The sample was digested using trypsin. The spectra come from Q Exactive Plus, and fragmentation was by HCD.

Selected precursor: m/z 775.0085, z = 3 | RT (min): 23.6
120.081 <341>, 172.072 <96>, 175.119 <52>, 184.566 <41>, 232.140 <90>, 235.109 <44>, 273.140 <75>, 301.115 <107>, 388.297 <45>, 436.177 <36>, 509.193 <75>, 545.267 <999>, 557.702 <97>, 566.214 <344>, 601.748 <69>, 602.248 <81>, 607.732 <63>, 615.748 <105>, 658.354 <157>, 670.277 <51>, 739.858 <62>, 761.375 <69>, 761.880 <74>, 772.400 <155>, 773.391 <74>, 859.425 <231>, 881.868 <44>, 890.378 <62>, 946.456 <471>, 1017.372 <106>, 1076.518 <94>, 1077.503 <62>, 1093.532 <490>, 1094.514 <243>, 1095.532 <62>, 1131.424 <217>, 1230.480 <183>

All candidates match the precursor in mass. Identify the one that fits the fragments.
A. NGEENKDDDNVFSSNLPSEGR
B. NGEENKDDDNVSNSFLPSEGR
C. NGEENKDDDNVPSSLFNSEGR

Best fit: A
Totals of matched b and y ions: 17 for A, 14 for B and 11 for C.

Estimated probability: 99%
Peak identities: 120.08 immonium F; 172.07 b2; 175.12 y1; 232.14 y2; 235.11 int(FS); 273.14 y5²⁺; 301.12 b3; 509.19 b9²⁺; 545.27 y5; 557.70 b10-NH3²⁺; 566.21 b10²⁺; 615.75 b11²⁺; 658.35 y6; 772.40 y7; 859.43 y8; 946.46 y9; 1017.37 b9; 1076.52 y10-NH3; 1093.53 y10; 1131.42 b10; 1230.48 b11